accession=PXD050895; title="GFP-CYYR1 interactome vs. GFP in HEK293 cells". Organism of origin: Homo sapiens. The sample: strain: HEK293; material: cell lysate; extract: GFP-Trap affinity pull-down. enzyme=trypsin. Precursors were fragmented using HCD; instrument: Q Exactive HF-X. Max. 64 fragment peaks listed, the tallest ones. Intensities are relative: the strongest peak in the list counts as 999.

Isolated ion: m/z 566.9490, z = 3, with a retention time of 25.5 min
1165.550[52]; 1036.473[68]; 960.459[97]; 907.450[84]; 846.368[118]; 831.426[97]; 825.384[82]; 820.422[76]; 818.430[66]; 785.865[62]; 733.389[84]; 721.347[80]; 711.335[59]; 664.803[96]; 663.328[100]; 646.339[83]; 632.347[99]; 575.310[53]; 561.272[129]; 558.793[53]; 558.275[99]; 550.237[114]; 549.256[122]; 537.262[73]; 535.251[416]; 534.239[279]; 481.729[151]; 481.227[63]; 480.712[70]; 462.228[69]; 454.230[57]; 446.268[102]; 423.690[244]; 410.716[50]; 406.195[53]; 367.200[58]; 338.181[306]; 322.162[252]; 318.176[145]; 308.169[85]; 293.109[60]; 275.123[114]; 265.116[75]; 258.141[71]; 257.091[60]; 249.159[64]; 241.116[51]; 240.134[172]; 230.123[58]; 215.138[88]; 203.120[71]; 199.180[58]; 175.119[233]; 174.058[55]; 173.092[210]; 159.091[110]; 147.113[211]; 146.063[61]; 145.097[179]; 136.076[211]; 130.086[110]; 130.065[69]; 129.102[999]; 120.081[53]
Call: KEIYEESSTWKGNK (firm)
PTMs: none
Calculated mass: 1697.8261 Da
Error: -0.5 ppm
Explained intensity: 47%
Cleavages seen: 12 of 13
Protein match: Molybdopterin synthase catalytic subunit (MOCS2, O96007)
Neutral mass: 1697.825 Da
Residues whose order the peaks leave open: G12-N13
Peak identities: y1 147.113 | y3 318.176 | y4 446.268 | y5 632.347 | y6 733.389 | y6++ 367.200 | y7 820.422 | y7++ 410.716 | y8 907.450 | y8++ 454.230 | y10 1165.550 | y11++ 664.803 | y12++ 721.347 | y13++ 785.865 | b2 258.141 | b5 663.328 | b9++ 534.239 | y1-H2O 129.102 | y1-NH3 130.086 | y5-NH3++ 308.169 | b2-H2O 240.134 | b2-NH3 241.116 | b12-NH3++ 711.335 | precursor-NH3+++ 561.272 | internal-EIY 406.195 | Imm-Y 136.076 | Imm-W 159.091